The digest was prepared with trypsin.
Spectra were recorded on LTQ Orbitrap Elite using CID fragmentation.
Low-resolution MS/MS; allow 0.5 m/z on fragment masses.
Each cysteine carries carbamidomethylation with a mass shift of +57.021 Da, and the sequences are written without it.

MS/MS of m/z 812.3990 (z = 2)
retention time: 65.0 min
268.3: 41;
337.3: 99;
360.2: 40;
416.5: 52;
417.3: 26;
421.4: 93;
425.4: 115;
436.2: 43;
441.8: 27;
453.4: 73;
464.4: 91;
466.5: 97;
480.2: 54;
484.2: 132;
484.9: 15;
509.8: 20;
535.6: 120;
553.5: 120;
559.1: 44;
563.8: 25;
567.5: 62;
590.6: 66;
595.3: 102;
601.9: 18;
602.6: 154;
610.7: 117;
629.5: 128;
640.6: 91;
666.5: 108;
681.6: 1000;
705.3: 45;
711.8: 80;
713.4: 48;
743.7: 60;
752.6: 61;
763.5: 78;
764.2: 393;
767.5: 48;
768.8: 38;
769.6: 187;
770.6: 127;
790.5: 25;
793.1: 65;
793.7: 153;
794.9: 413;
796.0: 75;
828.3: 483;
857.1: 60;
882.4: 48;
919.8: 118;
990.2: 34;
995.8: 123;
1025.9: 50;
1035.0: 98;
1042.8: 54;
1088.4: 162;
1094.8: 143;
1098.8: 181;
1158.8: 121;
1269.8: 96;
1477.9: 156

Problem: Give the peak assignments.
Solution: 337.3 -> y2 +W(+3.99)K, 466.5 -> y3 +E, 553.5 -> y4 +S, 995.8 -> y8, 1094.8 -> y9 +V, 681.6 -> y12^2 +PGI, 360.2 -> b3 +DFP, 417.3 -> b4 +G, 629.5 -> b6 +IV, 1158.8 -> b11, 1477.9 -> b13 +EW(+3.99), 1269.8 -> b12-H2O

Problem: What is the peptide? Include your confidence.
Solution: DFPGIVIAEESEW(+3.99)K
Match probability: 85%
Also possible: another sequence or form (prob. 15%)

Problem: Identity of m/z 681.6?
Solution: m/z 681.6 corresponds to y12^2, i.e. the last 12 residues (PGIVIAEESEWK), charge 2+.

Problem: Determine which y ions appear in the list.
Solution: y2, y3, y4, y8, y9 and y12.

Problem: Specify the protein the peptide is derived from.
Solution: Epimerase family protein SDR39U1 homolog, chloroplastic (GC1, Q9SJU9), residues 90 to 103 (not unique: other genes encoding it, 1).